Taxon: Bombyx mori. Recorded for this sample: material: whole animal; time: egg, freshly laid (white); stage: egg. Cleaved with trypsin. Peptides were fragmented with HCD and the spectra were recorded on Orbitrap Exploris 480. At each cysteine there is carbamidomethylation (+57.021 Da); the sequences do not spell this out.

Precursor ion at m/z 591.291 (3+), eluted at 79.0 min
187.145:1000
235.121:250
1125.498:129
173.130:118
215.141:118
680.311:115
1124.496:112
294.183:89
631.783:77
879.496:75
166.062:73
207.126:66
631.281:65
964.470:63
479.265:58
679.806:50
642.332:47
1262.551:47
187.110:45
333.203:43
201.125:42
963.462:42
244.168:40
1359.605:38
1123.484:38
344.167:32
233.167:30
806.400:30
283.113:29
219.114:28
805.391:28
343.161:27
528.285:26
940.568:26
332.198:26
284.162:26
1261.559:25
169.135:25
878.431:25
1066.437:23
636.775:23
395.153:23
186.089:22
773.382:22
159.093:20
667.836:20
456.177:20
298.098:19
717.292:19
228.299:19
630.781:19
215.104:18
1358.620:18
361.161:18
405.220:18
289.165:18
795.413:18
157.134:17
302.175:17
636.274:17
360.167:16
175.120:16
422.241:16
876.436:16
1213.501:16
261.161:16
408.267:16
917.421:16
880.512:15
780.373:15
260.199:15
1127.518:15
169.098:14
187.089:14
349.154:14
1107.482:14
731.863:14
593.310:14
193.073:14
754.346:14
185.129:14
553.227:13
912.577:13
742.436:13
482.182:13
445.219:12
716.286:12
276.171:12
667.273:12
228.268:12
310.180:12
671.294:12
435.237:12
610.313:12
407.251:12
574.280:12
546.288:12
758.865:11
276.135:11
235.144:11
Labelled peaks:
* 294.183 = y2
* 422.241 = y3
* 479.265 = y4
* 642.332 = y5
* 805.391 = y6
* 876.436 = y7
* 963.462 = y8
* 1123.484 = y9
* 630.781 = y10++
* 215.141 = b2
* 302.175 = b3
* 276.171 = y2-H2O
* 405.220 = y3-NH3
* 284.162 = b3-H2O
* 878.431 = b8-H2O
* 187.145 = a2
* 349.154 = YGQ internal
* 395.153 = PHC internal
* 435.237 = SLPH internal
* 482.182 = PHCS internal
* 716.286 = PHCSAY internal
Proposed peptide: TLSLPHCSAYYGQFK (prob. 99%)
Elemental formula: C81H118N20O23S; Theoretical neutral mass: 1770.8399 Da; Matched intensity: 39%; Bond coverage: 11 of 14; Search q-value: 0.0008; Neutral mass: 1770.851 Da; Order taken from the database: T1-L2, L4-P5, F14-K15